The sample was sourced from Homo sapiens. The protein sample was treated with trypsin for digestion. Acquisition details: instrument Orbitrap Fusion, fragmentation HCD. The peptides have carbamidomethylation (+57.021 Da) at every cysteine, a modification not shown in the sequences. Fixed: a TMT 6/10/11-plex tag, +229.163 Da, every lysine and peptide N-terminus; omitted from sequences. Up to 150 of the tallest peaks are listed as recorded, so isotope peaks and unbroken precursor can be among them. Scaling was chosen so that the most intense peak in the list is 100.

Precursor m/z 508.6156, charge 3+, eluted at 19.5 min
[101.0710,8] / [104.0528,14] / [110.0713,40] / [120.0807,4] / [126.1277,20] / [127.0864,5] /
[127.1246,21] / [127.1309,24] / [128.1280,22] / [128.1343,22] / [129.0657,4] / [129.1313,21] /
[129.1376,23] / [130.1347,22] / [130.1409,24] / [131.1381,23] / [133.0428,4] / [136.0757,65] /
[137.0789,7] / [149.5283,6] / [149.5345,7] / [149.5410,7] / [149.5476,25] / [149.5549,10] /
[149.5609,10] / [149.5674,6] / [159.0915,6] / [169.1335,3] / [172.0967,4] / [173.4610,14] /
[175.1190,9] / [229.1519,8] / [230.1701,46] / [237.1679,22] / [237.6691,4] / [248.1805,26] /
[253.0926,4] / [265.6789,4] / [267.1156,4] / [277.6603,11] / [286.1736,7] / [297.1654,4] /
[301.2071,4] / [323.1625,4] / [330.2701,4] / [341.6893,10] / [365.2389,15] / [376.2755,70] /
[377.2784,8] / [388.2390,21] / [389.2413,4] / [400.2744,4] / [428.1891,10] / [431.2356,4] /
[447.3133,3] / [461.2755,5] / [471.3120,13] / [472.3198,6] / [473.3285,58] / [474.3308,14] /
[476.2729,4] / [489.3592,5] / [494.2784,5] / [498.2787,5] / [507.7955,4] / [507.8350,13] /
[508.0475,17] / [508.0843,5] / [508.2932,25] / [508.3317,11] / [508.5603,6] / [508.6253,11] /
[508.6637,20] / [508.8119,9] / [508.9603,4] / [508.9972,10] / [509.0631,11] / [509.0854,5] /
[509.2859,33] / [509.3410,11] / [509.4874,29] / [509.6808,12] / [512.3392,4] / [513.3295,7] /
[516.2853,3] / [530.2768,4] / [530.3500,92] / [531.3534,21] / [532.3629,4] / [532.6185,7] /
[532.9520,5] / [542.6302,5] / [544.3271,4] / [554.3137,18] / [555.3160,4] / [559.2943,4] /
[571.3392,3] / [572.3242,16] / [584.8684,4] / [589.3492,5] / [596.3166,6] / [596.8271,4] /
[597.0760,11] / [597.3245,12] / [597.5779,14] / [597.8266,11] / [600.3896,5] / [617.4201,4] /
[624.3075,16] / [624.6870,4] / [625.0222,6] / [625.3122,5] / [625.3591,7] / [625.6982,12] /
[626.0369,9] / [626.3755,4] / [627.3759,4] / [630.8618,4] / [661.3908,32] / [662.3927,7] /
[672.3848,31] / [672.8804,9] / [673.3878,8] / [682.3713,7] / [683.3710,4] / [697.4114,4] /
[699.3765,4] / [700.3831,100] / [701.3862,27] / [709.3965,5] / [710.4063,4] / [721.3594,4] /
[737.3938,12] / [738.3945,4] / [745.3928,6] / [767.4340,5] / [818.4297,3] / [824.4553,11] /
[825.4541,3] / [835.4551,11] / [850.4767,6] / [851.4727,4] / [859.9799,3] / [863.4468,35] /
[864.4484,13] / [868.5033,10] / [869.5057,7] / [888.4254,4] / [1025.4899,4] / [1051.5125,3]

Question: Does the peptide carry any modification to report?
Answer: No, there is none to report.

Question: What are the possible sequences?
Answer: ASPSQYMGPK
Match probability: 0.99

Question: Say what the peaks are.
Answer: 376.2755 (y1 +K); 473.3285 (y2 +P); 237.1679 (y2++); 530.3500 (y3 +G); 265.6789 (y3++); 661.3908 (y4 +M); 824.4553 (y5 +Y); 301.2071 (b1 +A); 388.2390 (b2 +S); 572.3242 (b4 +PS); 700.3831 (b5 +Q); 863.4468 (b6 +Y); 1051.5125 (b8 +MG); 512.3392 (y3-H2O); 554.3137 (b4-H2O); 682.3713 (b5-H2O); 544.3271 (a4); 672.3848 (a5); 835.4551 (a6); 101.0710 (imm(Q)); 104.0528 (imm(M)); 136.0757 (imm(Y)); 230.1701 (whole tag); 126.1277 (reporter); 127.1246 (reporter); 127.1309 (reporter); 128.1280 (reporter); 128.1343 (reporter); 129.1313 (reporter); 129.1376 (reporter); 130.1347 (reporter); 130.1409 (reporter); 131.1381 (reporter); 137.0789 (imm(Y) M+1); 237.6691 (y2++ M+1); 377.2784 (y1 M+1); 389.2413 (b2 M+1); 474.3308 (y2 M+1); 531.3534 (y3 M+1); 555.3160 (b4-H2O M+1); 662.3927 (y4 M+1); 673.3878 (a5 M+1); 683.3710 (b5-H2O M+1); 701.3862 (b5 M+1); 825.4541 (y5 M+1); 864.4484 (b6 M+1)

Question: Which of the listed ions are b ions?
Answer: b1, b2, b4, b5, b6 and b8.

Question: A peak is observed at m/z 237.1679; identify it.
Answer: m/z 237.1679 corresponds to y2++, i.e. the last 2 residues (PK), charge 2+.

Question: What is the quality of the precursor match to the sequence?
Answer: A theoretical m/z of 508.6146 puts the error at +2.0 ppm.

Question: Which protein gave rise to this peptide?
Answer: N-acyl-phosphatidylethanolamine-hydrolyzing phospholipase D (NAPEPLD, Q6IQ20), residues 154 to 163.